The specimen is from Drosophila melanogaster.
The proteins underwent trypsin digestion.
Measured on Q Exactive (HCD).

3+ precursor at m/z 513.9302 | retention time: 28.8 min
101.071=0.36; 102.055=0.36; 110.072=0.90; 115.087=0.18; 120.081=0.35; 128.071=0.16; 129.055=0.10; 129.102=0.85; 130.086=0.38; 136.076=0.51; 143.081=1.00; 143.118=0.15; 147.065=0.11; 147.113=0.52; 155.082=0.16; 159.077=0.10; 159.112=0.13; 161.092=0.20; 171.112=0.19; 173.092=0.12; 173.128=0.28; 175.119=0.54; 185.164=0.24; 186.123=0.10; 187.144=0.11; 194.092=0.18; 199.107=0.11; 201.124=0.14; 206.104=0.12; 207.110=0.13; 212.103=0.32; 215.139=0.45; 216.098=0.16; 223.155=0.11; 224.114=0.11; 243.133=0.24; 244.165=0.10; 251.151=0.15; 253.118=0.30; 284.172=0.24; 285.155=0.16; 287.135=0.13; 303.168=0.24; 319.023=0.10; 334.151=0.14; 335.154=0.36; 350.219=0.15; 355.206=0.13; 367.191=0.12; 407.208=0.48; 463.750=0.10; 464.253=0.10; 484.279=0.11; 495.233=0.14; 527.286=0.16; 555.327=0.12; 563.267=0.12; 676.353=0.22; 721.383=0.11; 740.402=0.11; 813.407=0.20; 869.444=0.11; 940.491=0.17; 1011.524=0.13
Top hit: LEASQAAENATVAHK
ID confidence: 99%
PTMs: none
Precursor error: -0.1 ppm
Explained intensity: 35%
Bond coverage: 9 of 14
Protein match: Nucleolar complex protein 1 (Noc1, Q9VTE6)
Residues: 837-851
Organism: Drosophila melanogaster
Neutral mass: 1538.769 Da
Residues the ladder does not order: L1-E2, A3-Q5, N9-A10, T11-V12
Fragment ions:
101.07	imm. Q
102.06	imm. E
110.07	imm. H
129.10	y1-H2O
130.09	y1-NH3
147.11	y1
215.14	a2
243.13	b2
284.17	y2
287.14	internal ASQ
355.21	y3
555.33	y5
740.40	y7
869.44	y8
940.49	y9
1011.52	y10